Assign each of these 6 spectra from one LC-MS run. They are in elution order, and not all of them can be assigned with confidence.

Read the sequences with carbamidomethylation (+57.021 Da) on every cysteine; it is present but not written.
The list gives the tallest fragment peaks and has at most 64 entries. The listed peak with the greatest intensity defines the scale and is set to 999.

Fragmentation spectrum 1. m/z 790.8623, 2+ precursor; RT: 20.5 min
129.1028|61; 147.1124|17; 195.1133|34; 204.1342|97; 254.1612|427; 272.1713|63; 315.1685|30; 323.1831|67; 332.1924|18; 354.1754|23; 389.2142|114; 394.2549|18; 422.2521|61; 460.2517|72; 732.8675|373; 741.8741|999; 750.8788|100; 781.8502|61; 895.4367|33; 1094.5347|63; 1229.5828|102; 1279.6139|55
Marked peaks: y1-H2O 129.1028; y1 147.1124; y2 204.1342; b2 254.1612; y3-NH3 315.1685; b3-H3PO4 323.1831; y3 332.1924; y4 389.2142; b4-H3PO4 422.2521; y5 460.2517; parent-H3PO4^2 741.8741; parent-H2O^2 781.8502; b9-H3PO4 895.4367; b11-H3PO4 1094.5347; y13-H3PO4 1229.5828; b13-H3PO4 1279.6139
Sequence: RPS[+79.9663]VGSQSNQAGQGK
Conf.: 80%
Other contenders: RPSVGS[+79.9663]QSNQAGQGK 10%; RPSVGSQS[+79.9663]NQAGQGK 5%
Protein: Histone lysine demethylase PHF8 (PHF8, Q9UPP1)
Precursor neutral mass: 1579.710 Da

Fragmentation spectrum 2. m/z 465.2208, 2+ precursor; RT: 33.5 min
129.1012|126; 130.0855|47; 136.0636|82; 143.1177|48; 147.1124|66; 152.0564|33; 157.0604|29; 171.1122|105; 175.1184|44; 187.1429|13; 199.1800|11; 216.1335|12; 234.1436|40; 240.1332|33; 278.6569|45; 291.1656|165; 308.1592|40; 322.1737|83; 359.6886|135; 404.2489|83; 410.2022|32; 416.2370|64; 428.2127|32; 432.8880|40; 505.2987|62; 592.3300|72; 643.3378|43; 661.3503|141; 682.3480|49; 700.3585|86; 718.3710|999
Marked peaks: y1-H2O 129.1012; y1-NH3 130.0855; a2 143.1177; y1 147.1124; b2 171.1122; y2-H2O 216.1335; y2 234.1436; b3-H3PO4 240.1332; y3 291.1656; y8-H3PO4^2 359.6886; y4 404.2489; b5-H3PO4 428.2127; y5 505.2987; y6 592.3300; y7-H3PO4 661.3503; y8-H3PO4 718.3710
Sequence: LGS[+79.9663]STLGSK
Conf.: 98%
Protein: CLIP-associating protein 1 (CLASP1, Q7Z460)
Precursor neutral mass: 928.427 Da

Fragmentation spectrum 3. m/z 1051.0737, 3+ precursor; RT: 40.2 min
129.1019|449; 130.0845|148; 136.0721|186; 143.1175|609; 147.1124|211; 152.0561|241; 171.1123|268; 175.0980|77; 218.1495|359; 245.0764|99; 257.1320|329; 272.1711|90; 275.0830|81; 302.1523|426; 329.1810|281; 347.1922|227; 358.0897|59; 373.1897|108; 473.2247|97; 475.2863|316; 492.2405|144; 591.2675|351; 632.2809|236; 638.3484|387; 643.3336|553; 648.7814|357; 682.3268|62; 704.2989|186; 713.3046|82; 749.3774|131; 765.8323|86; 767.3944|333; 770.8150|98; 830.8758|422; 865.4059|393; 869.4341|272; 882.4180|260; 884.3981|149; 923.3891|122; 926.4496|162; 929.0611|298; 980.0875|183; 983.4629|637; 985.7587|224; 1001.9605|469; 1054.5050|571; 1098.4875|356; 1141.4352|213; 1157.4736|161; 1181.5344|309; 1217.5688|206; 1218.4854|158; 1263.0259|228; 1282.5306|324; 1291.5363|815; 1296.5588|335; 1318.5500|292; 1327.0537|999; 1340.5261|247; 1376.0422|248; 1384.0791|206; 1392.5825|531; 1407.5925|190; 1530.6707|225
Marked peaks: y1-H2O 129.1019; y1-NH3 130.0845; a2 143.1175; y1 147.1124; b2 171.1123; y2 218.1495; int ED 245.0764; b3 302.1523; y3-H2O 329.1810; y3 347.1922; b4 373.1897; y4 475.2863; y8^2 492.2405; y10-H3PO4^2 591.2675; y5 638.3484; b7 643.3336; y11-H3PO4^2 648.7814; y12-H3PO4^2 713.3046; y6-H2O 749.3774; b15-H3PO4^2 765.8323; y6 767.3944; y13-H3PO4^2 770.8150; b9 869.4341; y7 882.4180; b10 926.4496; y8 983.4629; b11 1054.5050; y9 1098.4875; y10-H3PO4 1181.5344; b12 1217.5688; y11-H3PO4 1296.5588; b15-H3PO4 1530.6707
Sequence: GLMAGGRPEGQYS[+79.9663]EDEDT[+79.9663]DTDEYKEAK
Conf.: 99%
Protein: Chaperone Ric-8A (RIC8A, Q9NPQ8)
Precursor neutral mass: 3150.199 Da

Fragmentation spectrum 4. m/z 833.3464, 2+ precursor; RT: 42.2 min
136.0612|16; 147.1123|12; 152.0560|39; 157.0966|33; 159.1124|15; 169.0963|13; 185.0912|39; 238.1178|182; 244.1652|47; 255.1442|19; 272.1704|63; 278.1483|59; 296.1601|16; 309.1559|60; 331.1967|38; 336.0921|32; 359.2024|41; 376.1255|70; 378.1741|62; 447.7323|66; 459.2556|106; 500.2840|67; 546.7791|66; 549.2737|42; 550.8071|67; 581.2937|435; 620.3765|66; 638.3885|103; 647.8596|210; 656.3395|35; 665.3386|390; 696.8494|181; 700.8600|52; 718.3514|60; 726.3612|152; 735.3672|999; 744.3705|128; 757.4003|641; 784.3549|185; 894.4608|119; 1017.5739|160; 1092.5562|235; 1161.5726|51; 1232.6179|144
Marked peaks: int SP-CO 157.0966; int AP 169.0963; int SP 185.0912; b3-H3PO4 238.1178; y2-NH3 255.1442; y2 272.1704; b4-H3PO4 309.1559; b3 336.0921; y3 359.2024; y8^2 447.7323; y10^2 546.7791; y11-H3PO4^2 581.2937; y13-H3PO4^2 665.3386; y14-H3PO4^2 700.8600; y7 757.4003; parent-H3PO4^2 784.3549; y8 894.4608; y10 1092.5562; y11-H3PO4 1161.5726; y12-H3PO4 1232.6179
Sequence: S[+79.9663]APAS[+79.9663]PTHPGLMSPR
Conf.: 99%
Protein: Forkhead box protein K1 (FOXK1, P85037)
Precursor neutral mass: 1664.678 Da

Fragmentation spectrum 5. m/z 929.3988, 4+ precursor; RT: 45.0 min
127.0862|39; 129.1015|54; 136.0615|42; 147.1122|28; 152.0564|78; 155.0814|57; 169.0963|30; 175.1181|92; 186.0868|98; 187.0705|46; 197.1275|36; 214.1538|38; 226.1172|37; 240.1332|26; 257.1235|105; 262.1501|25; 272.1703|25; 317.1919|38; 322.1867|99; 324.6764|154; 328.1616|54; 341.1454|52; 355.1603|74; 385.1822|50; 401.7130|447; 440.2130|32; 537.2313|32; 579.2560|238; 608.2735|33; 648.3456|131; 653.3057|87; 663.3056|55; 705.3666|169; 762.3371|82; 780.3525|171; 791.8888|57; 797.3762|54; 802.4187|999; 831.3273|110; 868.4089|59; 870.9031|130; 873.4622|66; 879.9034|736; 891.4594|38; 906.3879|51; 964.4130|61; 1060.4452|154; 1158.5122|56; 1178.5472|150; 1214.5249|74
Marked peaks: int GP-CO 127.0862; a2 129.1015; int GP 155.0814; int PA 169.0963; y1 175.1181; int AGG 186.0868; int AD 187.0705; int GPA 226.1172; int PAA 240.1332; y2 322.1867; y6^2 324.6764; int GPAD 341.1454; int PAAD 355.1603; y8^2 401.7130; b5 440.2130; b6-H2O 537.2313; y6 648.3456; y7 705.3666; b9-H2O 762.3371; b9 780.3525; y8 802.4187; y9 873.4622; y26^2 1178.5472
Sequence: VGPADDGPAPS[+79.9663]GEEEGEGGGEAGGKEPAADAAPGPSAAFR
Conf.: 60%
Precursor neutral mass: 3713.566 Da

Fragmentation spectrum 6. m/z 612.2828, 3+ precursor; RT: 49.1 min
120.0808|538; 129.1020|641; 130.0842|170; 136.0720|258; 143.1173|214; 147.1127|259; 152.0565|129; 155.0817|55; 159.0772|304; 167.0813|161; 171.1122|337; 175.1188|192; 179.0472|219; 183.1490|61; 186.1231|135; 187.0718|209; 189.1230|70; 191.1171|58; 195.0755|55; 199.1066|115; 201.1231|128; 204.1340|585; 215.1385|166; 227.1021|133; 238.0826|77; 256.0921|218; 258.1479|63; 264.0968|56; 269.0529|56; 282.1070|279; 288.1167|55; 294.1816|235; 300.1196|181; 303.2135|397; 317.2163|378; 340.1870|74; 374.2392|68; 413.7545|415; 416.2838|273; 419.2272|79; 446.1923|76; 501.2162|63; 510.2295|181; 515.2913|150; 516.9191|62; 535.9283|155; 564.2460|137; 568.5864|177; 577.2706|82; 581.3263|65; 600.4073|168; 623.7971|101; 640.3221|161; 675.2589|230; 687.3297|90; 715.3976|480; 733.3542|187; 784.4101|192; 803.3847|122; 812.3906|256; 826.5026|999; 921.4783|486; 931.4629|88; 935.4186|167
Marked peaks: y1-H2O 129.1020; y1-NH3 130.0842; a2 143.1173; y1 147.1127; b2 171.1122; y2-H2O 186.1231; y2 204.1340; int PSD-H2O 282.1070; int TGE 288.1167; int PSD 300.1196; y3 317.2163; y4 416.2838; y9^2 510.2295; y11^2 623.7971; y12-H3PO4^2 640.3221; y7 715.3976; y14-H3PO4^2 733.3542; y8-H3PO4 784.4101; y16-H3PO4^2 812.3906; y9-H3PO4 921.4783
Sequence: LGTGEMNIHS[+79.9663]PSDVLGK
Conf.: 99%
Protein: Centriolin (CNTRL, Q7Z7A1)
Precursor neutral mass: 1833.827 Da

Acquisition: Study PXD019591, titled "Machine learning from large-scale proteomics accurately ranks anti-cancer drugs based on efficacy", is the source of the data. The sample was sourced from Homo sapiens. Conditions of this sample: material: cancer cell line. Proteins were cut into peptides with trypsin. Acquisition was done on Q Exactive Plus.